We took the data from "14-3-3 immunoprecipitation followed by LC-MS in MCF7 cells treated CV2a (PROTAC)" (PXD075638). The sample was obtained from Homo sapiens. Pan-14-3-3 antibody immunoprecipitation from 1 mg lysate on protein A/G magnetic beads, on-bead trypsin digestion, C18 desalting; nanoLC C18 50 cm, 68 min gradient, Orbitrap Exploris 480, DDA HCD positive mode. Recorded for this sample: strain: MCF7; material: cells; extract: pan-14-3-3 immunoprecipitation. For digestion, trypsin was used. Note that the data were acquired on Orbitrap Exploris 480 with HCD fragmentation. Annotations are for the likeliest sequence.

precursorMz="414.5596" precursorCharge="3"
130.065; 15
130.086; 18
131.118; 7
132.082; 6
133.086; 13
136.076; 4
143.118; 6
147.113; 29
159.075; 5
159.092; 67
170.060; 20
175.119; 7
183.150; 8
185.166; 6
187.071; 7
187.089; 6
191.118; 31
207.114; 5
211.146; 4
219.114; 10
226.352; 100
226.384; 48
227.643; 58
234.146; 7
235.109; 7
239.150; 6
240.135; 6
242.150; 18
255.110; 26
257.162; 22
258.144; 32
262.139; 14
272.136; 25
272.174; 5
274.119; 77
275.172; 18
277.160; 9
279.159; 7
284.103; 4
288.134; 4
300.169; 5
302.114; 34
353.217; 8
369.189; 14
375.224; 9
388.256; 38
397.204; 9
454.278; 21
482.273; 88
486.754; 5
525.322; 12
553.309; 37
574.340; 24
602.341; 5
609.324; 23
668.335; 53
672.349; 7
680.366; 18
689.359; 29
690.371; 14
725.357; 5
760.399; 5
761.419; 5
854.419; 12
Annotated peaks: 147.113 y1 +K | 275.172 y2 +Q | 388.256 y3 +L | 574.340 y4 +W | 689.359 y5 +D | 760.399 y6 +A | 272.136 b2 +DR | 369.189 b3 +P | 482.273 b4 +L | 553.309 b5 +A | 277.160 b5^2 | 668.335 b6 +D | 854.419 b7 +W | 130.086 y1-NH3 | 257.162 y2-H2O | 258.144 y2-NH3 | 279.159 y4-NH3^2 | 255.110 b2-NH3 | 454.278 a4 | 159.075 internal-AD-CO | 183.150 internal-PL-CO | 187.071 internal-AD | 211.146 internal-PL | 242.150 internal-LQ | 272.174 internal-WL-CO | 274.119 internal-DW-CO | 300.169 internal-WL | 302.114 internal-DW | 159.092 immonium W
Assignment: DRPLADWLQK - very high, 99%
PTMs: none; Monoisotopic mass: 1240.6564 Da; Explained intensity: 59%; Backbone bonds with an ion: 8 of 9; Neutral mass: 1240.657 Da